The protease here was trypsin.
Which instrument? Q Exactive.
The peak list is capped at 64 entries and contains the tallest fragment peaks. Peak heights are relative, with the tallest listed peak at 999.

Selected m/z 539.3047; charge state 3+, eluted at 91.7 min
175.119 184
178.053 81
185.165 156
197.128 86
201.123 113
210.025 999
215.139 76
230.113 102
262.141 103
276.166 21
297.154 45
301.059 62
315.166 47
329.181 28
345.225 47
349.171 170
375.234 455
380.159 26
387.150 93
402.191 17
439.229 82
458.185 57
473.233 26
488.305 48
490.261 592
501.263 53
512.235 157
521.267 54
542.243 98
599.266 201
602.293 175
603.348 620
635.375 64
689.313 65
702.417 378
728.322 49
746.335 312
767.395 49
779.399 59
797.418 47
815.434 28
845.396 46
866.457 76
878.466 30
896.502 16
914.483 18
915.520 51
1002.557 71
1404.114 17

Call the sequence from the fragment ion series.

The neutral mass is 1614.892 Da for the 3+ precursor at m/z 539.3047.

y fragments, read from the C-terminus, starting with one water and one proton (19.018):
y1 175.119: +156.101 = R
y3 375.234: +200.115 = possibly L/I + S, or T + V (order not shown)
y4 490.261: +115.027 = D
y5 603.348: +113.087 = L/I
y6 702.417: +99.069 = V
y? 915.520: +213.103 = possibly G + R, or N + V (order not shown)
y? 1002.557: +87.037 = S
Step from the final y ion to the whole peptide (MH+): 613.34 = a gap that this step does not resolve

b series, N-terminal end first, starting from the mass of a proton (1.007):
b? 402.191: +401.184 = a gap that this step does not resolve
b? 501.263: +99.072 = V
b? 815.434: +314.171 = possibly K + W (order not shown)
b? 914.483: +99.049 = V

The complement of y 1002.557 lies 113.09 from b 501.263: L/I
The complement of y 915.520 lies 114.05 from b 815.434: perhaps N, or G + G

Combined: (401.184 Da)VLS(114.05 Da)VVLD(200.115 Da)R. These steps give only the mass of each gap. Mass does not tell L from I, so L stands for either.

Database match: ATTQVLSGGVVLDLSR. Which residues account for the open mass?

- ATTQ: calculated 401.191, observed 401.184
- GG: calculated 114.043, observed 114.05
- LS: calculated 200.116, observed 200.115
Total: 1614.894 Da calculated, 1614.892 Da from the precursor.

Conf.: almost certain
Ion assignments: 603.35 (y5) | 490.26 (y4) | 375.23 (y3) | 702.42 (y6) | 175.12 (y1) | 1002.56 (y10) | 501.26 (b5) | 915.52 (y9) | 315.17 (internal LSGG) | 797.42 (b9-18) | 815.43 (b9) | 329.18 (internal TQV) | 473.23 (y4-17) | 914.48 (b10) | 402.19 (b4)